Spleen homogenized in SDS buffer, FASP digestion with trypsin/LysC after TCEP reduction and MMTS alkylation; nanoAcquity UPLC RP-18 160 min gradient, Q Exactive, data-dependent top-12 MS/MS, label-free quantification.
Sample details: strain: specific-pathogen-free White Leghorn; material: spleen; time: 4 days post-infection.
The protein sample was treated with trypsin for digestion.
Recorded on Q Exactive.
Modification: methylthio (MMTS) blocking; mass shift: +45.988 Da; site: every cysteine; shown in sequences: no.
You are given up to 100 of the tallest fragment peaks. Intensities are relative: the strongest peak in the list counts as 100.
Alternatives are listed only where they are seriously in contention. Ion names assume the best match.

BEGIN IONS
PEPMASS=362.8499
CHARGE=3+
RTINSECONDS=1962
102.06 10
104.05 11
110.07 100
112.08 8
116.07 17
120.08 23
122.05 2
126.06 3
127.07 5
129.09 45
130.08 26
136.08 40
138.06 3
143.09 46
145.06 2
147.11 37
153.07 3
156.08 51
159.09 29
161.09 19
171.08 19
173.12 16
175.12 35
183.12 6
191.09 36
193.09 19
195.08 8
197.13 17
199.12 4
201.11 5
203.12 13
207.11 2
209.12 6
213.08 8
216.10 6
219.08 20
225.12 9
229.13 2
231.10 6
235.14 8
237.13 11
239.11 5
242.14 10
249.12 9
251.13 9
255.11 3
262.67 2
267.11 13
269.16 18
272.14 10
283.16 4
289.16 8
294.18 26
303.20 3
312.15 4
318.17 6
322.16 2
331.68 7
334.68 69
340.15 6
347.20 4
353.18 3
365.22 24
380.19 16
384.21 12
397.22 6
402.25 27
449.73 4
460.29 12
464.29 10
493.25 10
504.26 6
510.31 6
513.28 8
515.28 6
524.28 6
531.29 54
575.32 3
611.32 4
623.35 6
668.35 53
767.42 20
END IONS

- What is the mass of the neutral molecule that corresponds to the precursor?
  1085.528 Da = 3 × (m/z − 1.00728).

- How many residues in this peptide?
  Residue count: 9.

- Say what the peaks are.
  y1 +R 175.12 | y2 +N 289.16 | y3 +L 402.25 | y4 +E 531.29 | y5 +H 668.35 | y5++ 334.68 | y6 +V 767.42 | y6++ 384.21 | y7++ +M 449.73 | y8++ +S 493.25 | y4-H2O 513.28 | a2 161.09 | HEL internal 380.19 | imm E 102.06 | imm M 104.05 | imm H 110.07

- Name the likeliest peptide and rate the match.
  TSMVHELNR - 0.99

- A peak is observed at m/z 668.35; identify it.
  Peak at m/z 668.35, assigned y5: the last 5 residues (HELNR), charge 1+.